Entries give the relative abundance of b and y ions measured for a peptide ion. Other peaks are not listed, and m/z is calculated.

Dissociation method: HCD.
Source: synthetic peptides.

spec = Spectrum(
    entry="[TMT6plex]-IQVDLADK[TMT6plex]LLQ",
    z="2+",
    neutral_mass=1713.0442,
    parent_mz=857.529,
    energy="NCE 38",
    peaks={147.076: (4, "y(1)"), 343.254: (100, "b(1)"), 471.313: (49, "b(2)"), 570.381: (17, "b(3)"), 671.411: (45, "b(8)^2"), 685.408: (52, "b(4)"), 686.406: (12, "y(10)^2"), 727.953: (66, "b(9)^2"), 730.502: (40, "y(4)"), 784.495: (55, "b(10)^2"), 798.492: (19, "b(5)"), 845.529: (8, "y(5)"), 869.529: (14, "b(6)"), 916.567: (10, "y(6)"), 984.556: (44, "b(7)"), 1029.651: (23, "y(7)"), 1144.677: (15, "y(8)"), 1243.746: (9, "y(9)"), 1371.804: (16, "y(10)")}
)

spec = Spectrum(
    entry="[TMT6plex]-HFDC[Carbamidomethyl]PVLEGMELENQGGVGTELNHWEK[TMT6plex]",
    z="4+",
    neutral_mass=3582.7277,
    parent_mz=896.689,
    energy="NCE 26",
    peaks={376.276: (20, "y(1)"), 395.181: (10, "b(4)^2"), 443.708: (20, "b(5)^2"), 493.242: (60, "b(6)^2"), 549.784: (20, "b(7)^2"), 614.305: (40, "b(8)^2"), 642.816: (100, "b(9)^2"), 671.851: (50, "y(9)^2"), 708.336: (10, "b(10)^2"), 721.385: (10, "y(10)^2"), 749.896: (20, "y(11)^2"), 772.857: (100, "b(11)^2"), 778.407: (100, "y(12)^2"), 789.355: (20, "b(4)"), 829.399: (30, "b(12)^2"), 842.436: (30, "y(13)^2"), 893.921: (30, "b(13)^2"), 899.458: (100, "y(14)^2"), 963.979: (70, "y(15)^2"), 985.476: (40, "b(6)"), 1014.971: (30, "b(15)^2"), 1020.521: (60, "y(16)^2"), 1085.042: (30, "y(17)^2"), 1179.073: (20, "y(19)^2"), 1243.595: (10, "y(20)^2")}
)

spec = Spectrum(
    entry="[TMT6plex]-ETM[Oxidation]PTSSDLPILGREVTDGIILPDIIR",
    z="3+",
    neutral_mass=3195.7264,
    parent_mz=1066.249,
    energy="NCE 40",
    peaks={175.119: (45, "y(1)"), 288.203: (6, "y(2)"), 359.213: (37, "b(1)"), 401.287: (75, "y(3)"), 460.260: (35, "b(2)"), 516.314: (4, "y(4)"), 607.296: (11, "b(3)"), 613.367: (21, "y(5)"), 726.451: (12, "y(6)"), 833.978: (4, "y(15)^2"), 839.535: (8, "y(7)"), 890.520: (2, "y(16)^2"), 892.428: (1, "b(6)"), 952.619: (4, "y(8)"), 995.588: (12, "y(18)^2"), 1009.640: (100, "y(9)"), 1052.130: (83, "y(19)^2"), 1109.644: (3, "y(20)^2"), 1123.065: (4, "b(19)^2"), 1124.667: (9, "y(10)"), 1153.160: (4, "y(21)^2"), 1179.607: (4, "b(20)^2"), 1196.676: (8, "y(22)^2"), 1207.571: (5, "b(9)"), 1225.715: (12, "y(11)"), 1247.200: (3, "y(23)^2"), 1295.726: (13, "y(24)^2"), 1453.826: (7, "y(13)")}
)

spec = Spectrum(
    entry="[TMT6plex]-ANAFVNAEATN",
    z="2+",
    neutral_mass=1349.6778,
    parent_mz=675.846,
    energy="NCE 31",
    peaks={133.061: (44, "y(1)"), 234.108: (57, "y(2)"), 301.207: (4, "b(1)"), 305.146: (10, "y(3)"), 415.250: (3, "b(2)"), 486.287: (27, "b(3)"), 633.356: (100, "b(4)"), 732.424: (79, "b(5)"), 846.467: (49, "b(6)"), 917.504: (35, "b(7)"), 1046.547: (45, "b(8)"), 1117.584: (21, "b(9)")}
)

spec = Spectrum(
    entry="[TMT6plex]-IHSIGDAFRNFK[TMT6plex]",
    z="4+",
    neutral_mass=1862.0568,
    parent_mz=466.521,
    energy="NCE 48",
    peaks={240.660: (33, "b(2)^2"), 284.176: (11, "b(3)^2"), 343.254: (100, "b(1)"), 369.229: (2, "b(5)^2"), 376.276: (17, "y(1)"), 397.248: (1, "y(4)^2"), 426.742: (3, "b(6)^2"), 470.782: (1, "y(5)^2"), 480.313: (24, "b(2)"), 506.301: (9, "y(6)^2"), 523.344: (9, "y(2)"), 563.814: (1, "y(7)^2"), 567.345: (6, "b(3)"), 592.325: (4, "y(8)^2"), 637.387: (9, "y(3)")}
)

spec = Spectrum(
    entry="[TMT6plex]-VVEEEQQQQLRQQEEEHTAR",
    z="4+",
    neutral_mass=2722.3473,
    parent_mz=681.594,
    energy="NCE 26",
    peaks={242.635: (17, "y(4)^2"), 347.204: (17, "y(3)"), 428.307: (33, "b(2)"), 484.263: (33, "y(4)"), 557.350: (33, "b(3)"), 594.294: (17, "y(14)^3"), 613.305: (17, "y(5)"), 636.981: (33, "y(15)^3"), 642.308: (33, "y(10)^2"), 686.392: (83, "b(4)"), 698.850: (50, "y(11)^2"), 742.348: (17, "y(6)"), 762.879: (67, "y(12)^2"), 815.435: (67, "b(5)"), 826.909: (100, "y(13)^2"), 890.938: (100, "y(14)^2"), 943.493: (33, "b(6)"), 954.967: (17, "y(15)^2")}
)

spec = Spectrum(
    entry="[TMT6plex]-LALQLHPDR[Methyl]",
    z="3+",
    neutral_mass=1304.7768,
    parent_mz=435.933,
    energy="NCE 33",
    peaks={189.135: (31, "y(1)"), 201.111: (2, "y(3)^2"), 269.640: (15, "y(4)^2"), 304.162: (3, "y(2)"), 326.182: (1, "y(5)^2"), 343.254: (8, "b(1)"), 401.214: (100, "y(3)"), 414.291: (36, "b(2)"), 453.292: (3, "b(6)^2"), 482.272: (1, "y(8)^2"), 527.375: (39, "b(3)"), 538.273: (23, "y(4)"), 651.357: (10, "y(5)"), 655.434: (55, "b(4)"), 768.518: (21, "b(5)"), 779.416: (3, "y(6)")}
)

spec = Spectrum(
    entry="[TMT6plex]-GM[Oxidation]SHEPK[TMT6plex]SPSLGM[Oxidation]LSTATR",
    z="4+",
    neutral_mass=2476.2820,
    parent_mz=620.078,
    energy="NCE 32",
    peaks={175.119: (12, "y(1)"), 329.663: (53, "b(4)^2"), 347.204: (12, "y(3)"), 394.184: (100, "b(5)^2"), 414.562: (12, "b(7)^3"), 443.573: (18, "b(8)^3"), 448.251: (29, "y(4)"), 504.934: (18, "b(10)^3"), 535.283: (76, "y(5)"), 542.629: (18, "b(11)^3"), 561.636: (47, "b(12)^3"), 564.317: (12, "y(14)^3"), 575.300: (6, "y(11)^2"), 610.648: (47, "b(13)^3"), 621.339: (12, "b(7)^2"), 648.367: (53, "y(6)"), 658.318: (12, "b(4)"), 664.855: (12, "b(8)^2"), 677.353: (6, "b(15)^3"), 756.898: (6, "b(10)^2"), 787.361: (12, "b(5)"), 795.403: (12, "y(7)"), 813.440: (18, "b(11)^2"), 841.950: (12, "b(12)^2"), 845.972: (100, "y(14)^2"), 852.424: (24, "y(8)"), 910.493: (6, "y(15)^2"), 915.468: (6, "b(13)^2")}
)